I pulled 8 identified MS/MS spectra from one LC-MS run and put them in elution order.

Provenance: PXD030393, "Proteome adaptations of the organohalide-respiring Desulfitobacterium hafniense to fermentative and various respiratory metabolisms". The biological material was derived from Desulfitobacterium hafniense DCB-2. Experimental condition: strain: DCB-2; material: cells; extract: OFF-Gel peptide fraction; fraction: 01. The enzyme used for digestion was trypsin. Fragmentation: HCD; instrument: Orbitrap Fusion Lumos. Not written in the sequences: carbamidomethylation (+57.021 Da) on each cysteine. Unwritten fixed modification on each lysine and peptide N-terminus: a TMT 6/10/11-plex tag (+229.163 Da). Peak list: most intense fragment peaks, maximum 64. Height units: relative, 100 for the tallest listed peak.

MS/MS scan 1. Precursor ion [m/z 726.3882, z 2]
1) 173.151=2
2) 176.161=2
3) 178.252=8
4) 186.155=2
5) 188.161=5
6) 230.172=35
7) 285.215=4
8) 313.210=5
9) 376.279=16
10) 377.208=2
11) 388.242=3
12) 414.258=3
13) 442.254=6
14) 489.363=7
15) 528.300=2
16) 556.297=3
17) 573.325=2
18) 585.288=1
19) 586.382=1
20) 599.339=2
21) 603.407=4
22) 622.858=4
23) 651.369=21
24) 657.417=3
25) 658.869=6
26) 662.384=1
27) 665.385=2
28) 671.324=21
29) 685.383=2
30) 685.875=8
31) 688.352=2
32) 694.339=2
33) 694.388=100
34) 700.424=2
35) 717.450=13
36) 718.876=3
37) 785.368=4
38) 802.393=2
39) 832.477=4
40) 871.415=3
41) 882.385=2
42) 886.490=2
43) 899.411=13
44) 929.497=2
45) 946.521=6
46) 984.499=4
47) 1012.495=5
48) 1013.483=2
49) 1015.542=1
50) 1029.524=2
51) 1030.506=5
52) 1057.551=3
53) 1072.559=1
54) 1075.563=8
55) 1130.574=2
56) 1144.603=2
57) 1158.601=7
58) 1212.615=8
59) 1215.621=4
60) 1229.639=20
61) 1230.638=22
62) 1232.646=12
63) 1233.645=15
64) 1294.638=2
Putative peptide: M(+15.99)ENDNNLK
Estimated probability: 90%
Alternatives: none close
Modifications: oxidation on M1 | Mass error: +8.7 ppm | Explained intensity: 55%
Assigned peaks: 694.388 -> precursor-CH4SO²⁺ | 230.172 -> whole tag | 671.324 -> b4-CH4SO | 376.279 -> y1 | 717.450 -> y4 | 899.411 -> b6-CH4SO | 1075.563 -> y7 | 489.363 -> y2 | 946.521 -> y6 | 442.254 -> b2-CH4SO | 1012.495 -> b7-CH4SO | 785.368 -> b5-CH4SO | 603.407 -> y3 | 832.477 -> y5 | 556.297 -> b3-CH4SO | 1057.551 -> y7-H2O | 377.208 -> b1 | 700.424 -> y4-NH3 | 929.497 -> y6-NH3 | 586.382 -> y3-NH3

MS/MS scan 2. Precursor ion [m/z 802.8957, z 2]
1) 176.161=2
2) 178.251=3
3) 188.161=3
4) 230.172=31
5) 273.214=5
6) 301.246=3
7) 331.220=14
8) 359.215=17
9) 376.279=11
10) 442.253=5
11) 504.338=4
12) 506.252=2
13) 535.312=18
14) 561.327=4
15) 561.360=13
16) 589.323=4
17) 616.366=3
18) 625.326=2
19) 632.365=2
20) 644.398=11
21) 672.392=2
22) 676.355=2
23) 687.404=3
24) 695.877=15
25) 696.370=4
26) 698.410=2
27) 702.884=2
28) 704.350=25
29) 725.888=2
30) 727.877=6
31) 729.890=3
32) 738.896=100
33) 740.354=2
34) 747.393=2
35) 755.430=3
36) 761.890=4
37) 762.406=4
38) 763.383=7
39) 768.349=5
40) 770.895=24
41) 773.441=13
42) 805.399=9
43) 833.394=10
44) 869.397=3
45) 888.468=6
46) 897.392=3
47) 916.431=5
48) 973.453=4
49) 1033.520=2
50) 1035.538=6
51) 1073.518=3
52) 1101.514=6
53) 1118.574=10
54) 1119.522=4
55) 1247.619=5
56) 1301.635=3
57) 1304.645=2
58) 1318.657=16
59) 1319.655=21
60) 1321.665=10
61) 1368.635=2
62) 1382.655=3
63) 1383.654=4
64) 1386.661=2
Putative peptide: EM(+15.99)FDEM(+15.99)GQK
Estimated probability: 90%
Alternatives: none close
Modifications: oxidation on M2 and oxidation on M6 | Mass error: +8.8 ppm | Explained intensity: 40%
Assigned peaks: 230.172 -> whole tag | 704.350 -> b4-CH4SO | 770.895 -> precursor-CH4SO²⁺ | 359.215 -> b1 | 331.220 -> a1 | 773.441 -> y5-CH4SO | 561.360 -> y3 | 376.279 -> y1 | 644.398 -> y4-CH4SO | 833.394 -> b5-CH4SO | 1035.538 -> y7-CH4SO | 888.468 -> y6-CH4SO | 442.253 -> b2-CH4SO | 768.349 -> b4 | 589.323 -> b3-CH4SO | 504.338 -> y2 | 869.397 -> a5 | 897.392 -> b5 | 625.326 -> a3 | 506.252 -> b2 | 740.354 -> a4

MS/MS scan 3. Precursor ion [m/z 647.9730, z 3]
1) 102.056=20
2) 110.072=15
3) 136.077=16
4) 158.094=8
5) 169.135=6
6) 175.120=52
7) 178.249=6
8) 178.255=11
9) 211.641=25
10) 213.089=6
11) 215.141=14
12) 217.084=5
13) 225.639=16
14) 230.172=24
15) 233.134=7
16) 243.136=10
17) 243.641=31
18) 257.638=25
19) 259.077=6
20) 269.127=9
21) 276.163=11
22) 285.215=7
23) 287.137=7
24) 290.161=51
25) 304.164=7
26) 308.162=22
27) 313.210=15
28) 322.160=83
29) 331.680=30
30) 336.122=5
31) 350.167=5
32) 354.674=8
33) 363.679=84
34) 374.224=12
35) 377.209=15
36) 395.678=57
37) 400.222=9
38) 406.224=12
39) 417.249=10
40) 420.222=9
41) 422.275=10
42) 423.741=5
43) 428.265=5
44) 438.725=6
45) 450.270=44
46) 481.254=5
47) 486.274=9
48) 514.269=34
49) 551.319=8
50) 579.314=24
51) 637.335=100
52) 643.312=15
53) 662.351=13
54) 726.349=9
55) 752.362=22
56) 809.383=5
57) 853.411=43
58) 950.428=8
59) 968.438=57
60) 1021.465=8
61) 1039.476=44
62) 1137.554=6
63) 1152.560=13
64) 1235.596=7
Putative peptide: M(+15.99)HEM(+15.99)LADTDGYLER
Estimated probability: 99%
Alternatives: none close
Modifications: oxidation on M1 and oxidation on M4 | Mass error: +8.3 ppm | Explained intensity: 65%
Assigned peaks: 637.335 -> y5 | 322.160 -> b3²⁺ | 968.438 -> y8 | 395.678 -> b4²⁺ | 175.120 -> y1 | 450.270 -> b2-CH4SO | 1039.476 -> y9 | 853.411 -> y7 | 514.269 -> b2 | 257.638 -> b2²⁺ | 579.314 -> b3-CH4SO | 230.172 -> whole tag | 752.362 -> y6 | 102.056 -> Imm-E | 136.077 -> Imm-Y | 377.209 -> b1 | 110.072 -> Imm-H | 643.312 -> b3 | 215.141 -> LE-CO internal | 1152.560 -> y10 | 417.249 -> y3 | 243.136 -> LE internal | 726.349 -> b4-CH4SO | 486.274 -> a2 | 400.222 -> y3-NH3 | 158.094 -> y1-NH3 | 1021.465 -> y9-H2O | 950.428 -> y8-H2O | 1235.596 -> y11-CH4SO | 304.164 -> y2 | 287.137 -> y2-NH3 | 336.122 -> DGY internal | 217.084 -> DT internal

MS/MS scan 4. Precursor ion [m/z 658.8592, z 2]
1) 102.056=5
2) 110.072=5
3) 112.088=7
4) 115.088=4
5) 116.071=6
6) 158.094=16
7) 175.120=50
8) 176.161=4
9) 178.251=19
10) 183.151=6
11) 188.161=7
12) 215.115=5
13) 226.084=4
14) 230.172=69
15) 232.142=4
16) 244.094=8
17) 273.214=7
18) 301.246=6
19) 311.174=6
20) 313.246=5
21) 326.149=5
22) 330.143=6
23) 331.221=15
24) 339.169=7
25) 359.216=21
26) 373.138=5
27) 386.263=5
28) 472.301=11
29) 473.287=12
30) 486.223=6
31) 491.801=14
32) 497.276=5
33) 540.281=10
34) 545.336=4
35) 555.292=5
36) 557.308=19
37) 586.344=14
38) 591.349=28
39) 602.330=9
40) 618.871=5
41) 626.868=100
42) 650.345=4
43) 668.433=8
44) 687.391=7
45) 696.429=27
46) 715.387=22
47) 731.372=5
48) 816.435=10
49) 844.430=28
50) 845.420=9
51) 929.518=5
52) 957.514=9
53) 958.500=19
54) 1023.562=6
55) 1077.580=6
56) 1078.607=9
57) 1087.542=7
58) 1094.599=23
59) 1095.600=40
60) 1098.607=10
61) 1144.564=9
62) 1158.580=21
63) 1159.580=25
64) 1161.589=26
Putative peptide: ELNEELQGR
Estimated probability: 99%
Alternatives: none close
Modifications: only the fixed ones | Mass error: +7.9 ppm | Explained intensity: 42%
Assigned peaks: 230.172 -> whole tag | 175.120 -> y1 | 844.430 -> b5 | 715.387 -> b4 | 359.216 -> b1 | 958.500 -> y8 | 158.094 -> y1-NH3 | 331.221 -> a1 | 586.344 -> b3 | 473.287 -> y4 | 472.301 -> b2 | 816.435 -> a5 | 845.420 -> y7 | 957.514 -> b6 | 602.330 -> y5 | 112.088 -> Imm-R-NH3 | 687.391 -> a4 | 486.223 -> LNEE internal | 929.518 -> a6 | 731.372 -> y6 | 102.056 -> Imm-E | 373.138 -> NEE internal | 215.115 -> y2-NH3 | 232.142 -> y2 | 650.345 -> precursor-NH3²⁺

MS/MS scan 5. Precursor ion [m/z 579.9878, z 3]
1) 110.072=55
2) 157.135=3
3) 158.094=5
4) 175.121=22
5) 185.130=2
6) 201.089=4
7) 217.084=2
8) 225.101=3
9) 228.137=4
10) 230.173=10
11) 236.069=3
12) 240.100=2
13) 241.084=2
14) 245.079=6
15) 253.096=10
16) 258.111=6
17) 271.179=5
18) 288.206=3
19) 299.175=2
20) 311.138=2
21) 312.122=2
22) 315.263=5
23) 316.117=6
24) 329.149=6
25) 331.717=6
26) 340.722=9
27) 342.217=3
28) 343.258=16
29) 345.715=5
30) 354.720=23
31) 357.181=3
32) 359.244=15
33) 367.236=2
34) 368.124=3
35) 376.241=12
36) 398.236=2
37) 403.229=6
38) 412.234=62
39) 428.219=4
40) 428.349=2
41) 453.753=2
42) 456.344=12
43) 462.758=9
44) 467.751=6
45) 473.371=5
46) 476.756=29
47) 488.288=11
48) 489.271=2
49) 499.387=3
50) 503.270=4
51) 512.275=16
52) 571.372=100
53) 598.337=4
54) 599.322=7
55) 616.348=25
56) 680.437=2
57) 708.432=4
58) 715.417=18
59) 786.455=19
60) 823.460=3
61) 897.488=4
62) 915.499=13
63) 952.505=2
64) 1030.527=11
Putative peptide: LIDHDEAVQEAIR
Estimated probability: 99%
Alternatives: none close
Modifications: only the fixed ones | Mass error: +8.9 ppm | Explained intensity: 91%
Assigned peaks: 571.372 -> b3 | 412.234 -> b5²⁺ | 110.072 -> Imm-H | 476.756 -> b6²⁺ | 616.348 -> y5 | 354.720 -> b4²⁺ | 175.121 -> y1 | 786.455 -> y7 | 715.417 -> y6 | 512.275 -> b7²⁺ | 343.258 -> b1 | 359.244 -> y3 | 915.499 -> y8 | 456.344 -> b2 | 1030.527 -> y9 | 488.288 -> y4 | 253.096 -> DH internal | 230.173 -> whole tag | 599.322 -> y5-NH3 | 403.229 -> b5-H2O²⁺ | 329.149 -> QEA internal | 316.117 -> DEA internal | 467.751 -> b6-H2O²⁺ | 245.079 -> DE internal | 258.111 -> QE internal | 271.179 -> y2-NH3 | 315.263 -> a1 | 345.715 -> b4-H2O²⁺ | 158.094 -> y1-NH3 | 708.432 -> b4 | 503.270 -> b7-H2O²⁺ | 201.089 -> EA internal | 228.137 -> VQ internal | 598.337 -> y5-H2O | 428.219 -> EAVQ internal | 897.488 -> y8-H2O | 157.135 -> AI-CO internal | 342.217 -> y3-NH3 | 288.206 -> y2 | 823.460 -> b5 | 368.124 -> DHD internal | 225.101 -> DH-CO internal | 357.181 -> VQE internal | 311.138 -> QEA-H2O internal | 217.084 -> DE-CO internal | 428.349 -> a2 | 680.437 -> a4 | 185.130 -> AI internal | 952.505 -> b6 | 240.100 -> QE-H2O internal | 299.175 -> AVQ internal

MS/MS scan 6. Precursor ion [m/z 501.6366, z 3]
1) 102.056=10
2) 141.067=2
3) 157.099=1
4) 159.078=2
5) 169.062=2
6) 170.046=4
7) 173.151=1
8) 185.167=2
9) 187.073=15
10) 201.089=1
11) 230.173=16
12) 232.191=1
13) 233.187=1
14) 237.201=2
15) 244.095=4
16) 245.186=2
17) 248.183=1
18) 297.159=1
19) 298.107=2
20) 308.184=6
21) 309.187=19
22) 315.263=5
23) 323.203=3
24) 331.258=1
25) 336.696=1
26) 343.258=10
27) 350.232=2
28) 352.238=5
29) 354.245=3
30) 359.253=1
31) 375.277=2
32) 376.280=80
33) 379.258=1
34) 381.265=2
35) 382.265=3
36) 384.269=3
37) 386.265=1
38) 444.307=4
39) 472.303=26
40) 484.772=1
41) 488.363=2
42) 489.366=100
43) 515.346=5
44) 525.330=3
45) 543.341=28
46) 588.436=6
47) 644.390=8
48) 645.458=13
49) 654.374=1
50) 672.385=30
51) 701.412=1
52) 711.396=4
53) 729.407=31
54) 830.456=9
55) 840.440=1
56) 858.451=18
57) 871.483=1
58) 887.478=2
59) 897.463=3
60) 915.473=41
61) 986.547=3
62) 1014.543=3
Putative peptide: LEAEGEGVIK
Estimated probability: 99%
Alternatives: none close
Modifications: only the fixed ones | Mass error: +8.1 ppm | Explained intensity: 87%
Assigned peaks: 489.366 -> y2 | 376.280 -> y1 | 915.473 -> b7 | 729.407 -> b5 | 672.385 -> b4 | 543.341 -> b3 | 472.303 -> b2 | 858.451 -> b6 | 230.173 -> whole tag | 187.073 -> EG internal | 645.458 -> y4 | 343.258 -> b1 | 102.056 -> Imm-E | 830.456 -> a6 | 644.390 -> a4 | 588.436 -> y3 | 515.346 -> a3 | 315.263 -> a1 | 444.307 -> a2 | 711.396 -> b5-H2O | 244.095 -> GEG internal | 525.330 -> b3-H2O | 1014.543 -> b8 | 897.463 -> b7-H2O | 986.547 -> a8 | 245.186 -> y2²⁺ | 159.078 -> EG-CO internal | 169.062 -> EG-H2O internal | 887.478 -> a7 | 359.253 -> y1-NH3 | 157.099 -> GV internal | 201.089 -> EA internal | 654.374 -> b4-H2O | 840.440 -> b6-H2O | 701.412 -> a5

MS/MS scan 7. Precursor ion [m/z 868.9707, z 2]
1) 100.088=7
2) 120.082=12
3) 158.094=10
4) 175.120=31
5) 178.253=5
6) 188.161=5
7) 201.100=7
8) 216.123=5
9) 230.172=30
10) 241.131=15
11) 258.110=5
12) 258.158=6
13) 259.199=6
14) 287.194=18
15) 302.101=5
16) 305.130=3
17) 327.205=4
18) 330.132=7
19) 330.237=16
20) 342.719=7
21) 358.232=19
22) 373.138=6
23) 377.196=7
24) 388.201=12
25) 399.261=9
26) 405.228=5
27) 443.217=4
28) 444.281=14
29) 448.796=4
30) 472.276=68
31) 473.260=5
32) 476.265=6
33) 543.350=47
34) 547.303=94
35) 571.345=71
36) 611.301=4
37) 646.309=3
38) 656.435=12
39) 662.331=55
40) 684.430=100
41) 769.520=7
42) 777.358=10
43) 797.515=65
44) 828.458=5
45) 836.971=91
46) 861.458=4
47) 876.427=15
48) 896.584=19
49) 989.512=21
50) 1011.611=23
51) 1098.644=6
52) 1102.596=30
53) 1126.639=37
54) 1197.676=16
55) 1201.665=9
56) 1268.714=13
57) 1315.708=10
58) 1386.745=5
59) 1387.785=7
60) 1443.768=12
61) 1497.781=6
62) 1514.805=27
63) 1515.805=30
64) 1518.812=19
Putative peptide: GANVLIVDDAAFM(+15.99)R
Estimated probability: 99%
Alternatives: none close
Modifications: oxidation on M13 | Mass error: +8.0 ppm | Explained intensity: 84%
Assigned peaks: 684.430 -> b5 | 547.303 -> y5-CH4SO | 836.971 -> precursor-CH4SO²⁺ | 571.345 -> b4 | 472.276 -> b3 | 797.515 -> b6 | 662.331 -> y6-CH4SO | 543.350 -> a4 | 1126.639 -> b9 | 175.120 -> y1 | 1102.596 -> y10-CH4SO | 230.172 -> whole tag | 1011.611 -> b8 | 989.512 -> y9-CH4SO | 358.232 -> b2 | 896.584 -> b7 | 287.194 -> b1 | 330.237 -> a2 | 1197.676 -> b10 | 876.427 -> y8-CH4SO | 444.281 -> a3 | 1268.714 -> b11 | 656.435 -> a5 | 120.082 -> Imm-F | 1315.708 -> y12-CH4SO | 158.094 -> y1-NH3 | 777.358 -> y7-CH4SO | 1201.665 -> y11-CH4SO | 330.132 -> VDD internal | 769.520 -> a6 | 258.158 -> y2-CH4SO | 476.265 -> y4-CH4SO | 1098.644 -> a9 | 373.138 -> DDAA internal | 259.199 -> a1 | 258.110 -> DAA internal | 1386.745 -> y13-CH4SO | 405.228 -> y3-CH4SO | 302.101 -> DDA internal | 611.301 -> y5 | 327.205 -> NVL internal | 443.217 -> IVDD internal | 305.130 -> y2-NH3

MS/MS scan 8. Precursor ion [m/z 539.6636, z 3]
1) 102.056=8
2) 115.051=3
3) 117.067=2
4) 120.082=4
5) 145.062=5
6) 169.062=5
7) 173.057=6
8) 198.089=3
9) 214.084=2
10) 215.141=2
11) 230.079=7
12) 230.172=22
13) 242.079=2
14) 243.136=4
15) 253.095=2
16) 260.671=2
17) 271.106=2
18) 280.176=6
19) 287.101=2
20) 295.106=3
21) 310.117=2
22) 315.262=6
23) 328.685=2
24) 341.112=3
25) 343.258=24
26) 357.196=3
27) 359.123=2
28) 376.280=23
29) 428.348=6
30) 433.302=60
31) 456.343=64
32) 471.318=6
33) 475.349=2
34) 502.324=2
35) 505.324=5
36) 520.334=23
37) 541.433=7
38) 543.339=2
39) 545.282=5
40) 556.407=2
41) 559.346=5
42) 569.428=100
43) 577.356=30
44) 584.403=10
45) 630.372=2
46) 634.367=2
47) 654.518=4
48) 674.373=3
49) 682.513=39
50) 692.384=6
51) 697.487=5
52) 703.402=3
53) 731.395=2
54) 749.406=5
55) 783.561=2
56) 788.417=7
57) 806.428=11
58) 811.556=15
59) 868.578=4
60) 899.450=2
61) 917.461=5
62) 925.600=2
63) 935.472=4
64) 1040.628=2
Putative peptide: LIIIEGGDGSGK
Estimated probability: 99%
Alternatives: none close
Modifications: only the fixed ones | Mass error: +8.6 ppm | Explained intensity: 87%
Assigned peaks: 569.428 -> b3 | 456.343 -> b2 | 433.302 -> y2 | 682.513 -> b4 | 577.356 -> y4 | 343.258 -> b1 | 376.280 -> y1 | 520.334 -> y3 | 230.172 -> whole tag | 811.556 -> b5 | 806.428 -> y7 | 102.056 -> Imm-E | 541.433 -> a3 | 230.079 -> GGD internal | 788.417 -> y7-H2O | 692.384 -> y5 | 315.262 -> a1 | 428.348 -> a2 | 280.176 -> y4-H2O²⁺ | 173.057 -> GD internal | 559.346 -> y4-H2O | 145.062 -> GS internal | 917.461 -> y8-H2O | 749.406 -> y6 | 868.578 -> b6 | 654.518 -> a4 | 935.472 -> y8 | 243.136 -> IE internal | 115.051 -> GG internal | 674.373 -> y5-H2O | 731.395 -> y6-H2O | 925.600 -> b7 | 783.561 -> a5 | 215.141 -> IE-CO internal | 1040.628 -> b8 | 287.101 -> GGDG internal | 502.324 -> y3-H2O | 359.123 -> EGGD internal | 260.671 -> y3²⁺ | 117.067 -> GS-CO internal